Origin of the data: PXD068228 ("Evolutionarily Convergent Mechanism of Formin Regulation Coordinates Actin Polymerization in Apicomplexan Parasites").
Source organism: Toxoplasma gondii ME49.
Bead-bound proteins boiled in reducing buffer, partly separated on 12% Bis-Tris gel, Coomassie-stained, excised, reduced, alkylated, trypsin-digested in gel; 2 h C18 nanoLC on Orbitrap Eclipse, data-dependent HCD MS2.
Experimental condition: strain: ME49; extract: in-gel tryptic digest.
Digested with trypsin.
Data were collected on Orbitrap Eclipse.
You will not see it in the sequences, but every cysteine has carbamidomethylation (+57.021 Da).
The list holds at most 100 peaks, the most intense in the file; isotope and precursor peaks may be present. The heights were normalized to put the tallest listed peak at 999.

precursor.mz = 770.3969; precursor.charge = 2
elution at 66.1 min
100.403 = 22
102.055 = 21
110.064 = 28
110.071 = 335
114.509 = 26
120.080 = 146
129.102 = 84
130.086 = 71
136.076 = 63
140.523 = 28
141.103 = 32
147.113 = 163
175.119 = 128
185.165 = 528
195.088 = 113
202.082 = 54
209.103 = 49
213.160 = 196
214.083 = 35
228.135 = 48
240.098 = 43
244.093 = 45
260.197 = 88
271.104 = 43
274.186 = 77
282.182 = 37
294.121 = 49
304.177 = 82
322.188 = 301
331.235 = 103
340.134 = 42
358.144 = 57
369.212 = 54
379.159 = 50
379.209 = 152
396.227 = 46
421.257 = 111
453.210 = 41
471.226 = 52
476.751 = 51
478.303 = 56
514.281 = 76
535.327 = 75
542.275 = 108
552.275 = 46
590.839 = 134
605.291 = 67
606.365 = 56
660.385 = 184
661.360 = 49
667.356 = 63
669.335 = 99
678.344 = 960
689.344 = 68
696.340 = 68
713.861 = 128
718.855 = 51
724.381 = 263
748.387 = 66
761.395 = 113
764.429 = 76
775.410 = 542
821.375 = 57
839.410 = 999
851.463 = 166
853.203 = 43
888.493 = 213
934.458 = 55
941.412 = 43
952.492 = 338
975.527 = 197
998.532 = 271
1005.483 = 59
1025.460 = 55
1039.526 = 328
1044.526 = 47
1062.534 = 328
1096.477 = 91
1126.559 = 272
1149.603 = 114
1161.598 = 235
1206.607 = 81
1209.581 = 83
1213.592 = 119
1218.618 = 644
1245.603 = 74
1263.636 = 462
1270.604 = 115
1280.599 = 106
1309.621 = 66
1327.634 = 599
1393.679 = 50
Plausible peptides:
1. LAHGYFSSAAGFALK (90%)
Molecular formula: C73H106N18O19; Precursor mass error: -5.8 ppm; Matched intensity: 38%; Bond coverage: 13 of 14; Taxon: Toxoplasma gondii; Observed mass: 1538.779 Da
Fragment ions: 110.071 Imm-H, 120.080 Imm-F, 129.102 y1-H2O, 130.086 y1-NH3, 136.076 Imm-Y, 147.113 y1, 260.197 y2, 304.177 b3-H2O, 322.188 b3, 331.235 y3, 379.209 b4, 478.303 y4, 514.281 a5, 535.327 y5, 542.275 b5, 605.291 b12^2+, 606.365 y6, 669.335 y13-H2O^2+, 678.344 y13^2+, 689.344 b6, 713.861 y14^2+, 761.395 precursor-H2O^2+, 764.429 y8, 851.463 y9, 934.458 b9, 998.532 y10, 1005.483 b10, 1161.598 y11, 1209.581 b12, 1218.618 y12, 1280.599 b13, 1393.679 b14